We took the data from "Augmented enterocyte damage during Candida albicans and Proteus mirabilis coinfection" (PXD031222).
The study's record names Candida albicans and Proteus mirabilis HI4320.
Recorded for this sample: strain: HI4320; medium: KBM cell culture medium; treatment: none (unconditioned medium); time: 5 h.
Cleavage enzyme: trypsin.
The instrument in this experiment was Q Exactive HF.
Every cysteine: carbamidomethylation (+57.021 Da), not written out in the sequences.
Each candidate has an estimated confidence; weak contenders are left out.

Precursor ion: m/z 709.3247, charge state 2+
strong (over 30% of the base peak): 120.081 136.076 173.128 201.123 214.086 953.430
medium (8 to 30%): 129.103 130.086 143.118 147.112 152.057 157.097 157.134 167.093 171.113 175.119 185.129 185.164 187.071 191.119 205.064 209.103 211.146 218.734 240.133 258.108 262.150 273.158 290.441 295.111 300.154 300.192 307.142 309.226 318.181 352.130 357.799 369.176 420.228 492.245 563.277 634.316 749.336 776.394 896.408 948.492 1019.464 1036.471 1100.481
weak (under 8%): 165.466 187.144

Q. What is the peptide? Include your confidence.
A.
- VAFM(+15.99)GFDAATESR (confident, 99%)

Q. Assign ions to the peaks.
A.
ion	m/z
imm(F)	120.081
a2	143.118
b2	171.113
y1	175.119
int(DAA)	258.108
y2	262.150
b3	318.181
int(FM(+15.99)G)	352.130
y4	492.245
y5	563.277
y6	634.316
y7	749.336
y8	896.408
y9	953.430
y10-CH4SO	1036.471
y10	1100.481

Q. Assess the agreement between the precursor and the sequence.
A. Against the calculated m/z of 709.3245, the error is +0.3 ppm.